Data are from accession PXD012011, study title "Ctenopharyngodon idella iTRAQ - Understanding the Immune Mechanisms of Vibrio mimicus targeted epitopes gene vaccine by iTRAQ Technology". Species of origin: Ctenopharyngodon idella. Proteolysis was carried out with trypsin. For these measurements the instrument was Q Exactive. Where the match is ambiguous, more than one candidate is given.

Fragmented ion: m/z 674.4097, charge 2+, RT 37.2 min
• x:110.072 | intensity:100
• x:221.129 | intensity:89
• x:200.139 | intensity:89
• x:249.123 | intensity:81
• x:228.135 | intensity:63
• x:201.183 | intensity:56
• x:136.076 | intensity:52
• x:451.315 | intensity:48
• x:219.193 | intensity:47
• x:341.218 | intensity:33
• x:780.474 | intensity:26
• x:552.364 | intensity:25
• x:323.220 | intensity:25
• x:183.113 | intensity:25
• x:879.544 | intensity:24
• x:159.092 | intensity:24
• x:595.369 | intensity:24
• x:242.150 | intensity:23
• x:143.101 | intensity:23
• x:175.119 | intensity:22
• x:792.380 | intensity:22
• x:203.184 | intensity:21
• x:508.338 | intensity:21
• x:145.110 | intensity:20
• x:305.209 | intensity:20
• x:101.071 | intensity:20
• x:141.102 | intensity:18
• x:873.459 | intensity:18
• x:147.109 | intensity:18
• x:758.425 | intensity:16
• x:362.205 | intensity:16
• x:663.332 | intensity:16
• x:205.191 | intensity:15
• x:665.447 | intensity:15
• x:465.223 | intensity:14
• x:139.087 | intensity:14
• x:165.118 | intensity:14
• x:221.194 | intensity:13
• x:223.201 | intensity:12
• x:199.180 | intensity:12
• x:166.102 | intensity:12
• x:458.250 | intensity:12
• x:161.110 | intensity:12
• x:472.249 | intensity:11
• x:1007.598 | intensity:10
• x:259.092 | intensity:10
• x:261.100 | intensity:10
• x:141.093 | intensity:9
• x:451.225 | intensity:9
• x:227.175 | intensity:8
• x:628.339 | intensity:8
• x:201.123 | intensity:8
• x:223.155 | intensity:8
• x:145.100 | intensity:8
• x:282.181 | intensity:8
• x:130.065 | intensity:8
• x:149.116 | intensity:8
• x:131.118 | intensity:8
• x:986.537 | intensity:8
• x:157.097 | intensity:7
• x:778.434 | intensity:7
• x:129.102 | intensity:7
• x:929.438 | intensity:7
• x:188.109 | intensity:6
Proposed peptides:
#1 NLLQVDLTK[+304.2054], high, 99%
Elemental formula: C53[13C]7H106N15[15N]O18 | Mass error: -2.1 ppm | Explained intensity: 26% | Cleavages seen: 7 of 8 | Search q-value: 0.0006 | Observed mass: 1346.805 Da
Fragment assignments:
101.071: imm Q
200.139: a2
228.135: b2
305.209: tag ion
341.218: b3
451.315: y1
552.364: y2
665.447: y3
778.434: b7-H2O
780.474: y4
879.544: y5
1007.598: y6